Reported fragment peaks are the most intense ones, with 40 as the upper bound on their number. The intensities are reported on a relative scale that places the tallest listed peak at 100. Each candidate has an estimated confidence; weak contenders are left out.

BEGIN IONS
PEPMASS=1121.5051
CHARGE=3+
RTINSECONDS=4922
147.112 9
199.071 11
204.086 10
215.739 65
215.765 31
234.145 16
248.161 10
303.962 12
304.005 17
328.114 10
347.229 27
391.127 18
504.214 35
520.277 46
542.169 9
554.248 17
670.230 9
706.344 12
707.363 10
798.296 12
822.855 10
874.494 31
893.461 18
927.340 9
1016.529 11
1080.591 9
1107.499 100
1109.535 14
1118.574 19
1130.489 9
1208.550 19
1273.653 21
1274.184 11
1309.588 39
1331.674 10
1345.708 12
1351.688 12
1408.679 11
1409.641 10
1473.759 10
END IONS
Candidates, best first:
1. M(ox)QDLPEESALEQQEYFVTTPGTEMSETQK | probable, 90%
Modified residues: oxidation on M1 | Elemental formula: C142H220N34O56S2 | Mass error: +2.4 ppm | Explained intensity: 33% | Bonds covered: 8 of 28 | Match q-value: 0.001 | Protein: Ankyrin 2 (ANK2, A0AAA9T728) | Protein positions: 3801-3829 | Organism: Bos taurus | Order taken from the database: M1-D3, P5-L10, E11-F16, P20-Q28
Fragment ions: [(147.112, "y1"), (1107.499, "y10"), (554.248, "y10++"), (1208.550, "y11"), (1309.588, "y12"), (1408.679, "y13"), (391.127, "b3"), (504.214, "b4"), (1130.489, "b10")]

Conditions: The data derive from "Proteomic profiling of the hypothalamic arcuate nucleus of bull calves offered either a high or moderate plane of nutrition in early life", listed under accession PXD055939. The sample analysed here came from Bos taurus. The sample: material: hypothalamic arcuate nucleus. The digesting enzyme was trypsin. MS2 spectra: HCD, acquired on Q Exactive HF.